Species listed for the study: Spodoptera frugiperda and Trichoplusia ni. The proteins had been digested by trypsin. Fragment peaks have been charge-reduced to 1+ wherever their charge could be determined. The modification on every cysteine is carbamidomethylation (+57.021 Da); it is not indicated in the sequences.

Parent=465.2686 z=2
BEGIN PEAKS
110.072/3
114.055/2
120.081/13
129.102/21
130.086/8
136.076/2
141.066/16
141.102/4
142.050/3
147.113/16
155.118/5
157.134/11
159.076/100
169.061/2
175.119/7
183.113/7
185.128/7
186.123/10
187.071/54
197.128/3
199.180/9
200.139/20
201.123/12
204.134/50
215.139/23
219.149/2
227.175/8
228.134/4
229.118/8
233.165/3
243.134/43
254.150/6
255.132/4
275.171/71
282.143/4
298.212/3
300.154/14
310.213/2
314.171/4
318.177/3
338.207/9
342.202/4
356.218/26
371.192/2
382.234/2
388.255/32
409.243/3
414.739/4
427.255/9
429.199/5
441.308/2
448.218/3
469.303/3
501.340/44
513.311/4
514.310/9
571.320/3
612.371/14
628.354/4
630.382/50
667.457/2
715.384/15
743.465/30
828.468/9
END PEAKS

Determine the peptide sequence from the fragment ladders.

For precursor m/z 465.2686 and charge 2+: neutral mass 928.523 Da.

y ladder as read from the C-terminus, with water plus a proton (19.018) as the base:
y1 147.113: +128.095 = K
y2 204.134: +57.021 = G
y3 275.171: +71.037 = A
y4 388.255: +113.084 = L/I
y5 501.340: +113.085 = L/I
y6 630.382: +129.042 = E
y7 743.465: +113.083 = L/I
From the end of the y ladder to the whole peptide (MH+): 186.06 = tentatively W, or A + D, or E + G, order unknown

b series, read from the N-terminus, starting from a proton (1.007):
b? 187.071: +186.064 = tentatively W, or A + D, or E + G, order unknown
b? 300.154: +113.083 = L/I
b? 429.199: +129.045 = E

The steps fix [186.064 Da]LELLAGK, where a mass stands for residues that they leave open. L = Leu or Ile.

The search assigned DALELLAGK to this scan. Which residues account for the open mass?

- DA: calculated 186.064, observed 186.064
Peptide mass: 928.523 Da (calculated).

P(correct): 0.99
What each peak is: 147.113 is y1; 204.134 is y2; 275.171 is y3; 388.255 is y4; 501.340 is y5; 630.382 is y6; 743.465 is y7; 187.071 is b2; 300.154 is b3; 429.199 is b4; 129.102 is y1-H2O; 130.086 is y1-NH3; 186.123 is y2-H2O; 612.371 is y6-H2O; 169.061 is b2-H2O; 282.143 is b3-H2O; 159.076 is a2; 157.134 is internal-AL-CO; 185.128 is internal-AL; 199.180 is internal-LL-CO; 215.139 is internal-LE-CO; 227.175 is internal-LL; 243.134 is internal-LE; 298.212 is internal-LLA; 314.171 is internal-ALE; 338.207 is internal-LEL-H2O; 356.218 is internal-LEL; 427.255 is internal-ALEL; 469.303 is internal-LELL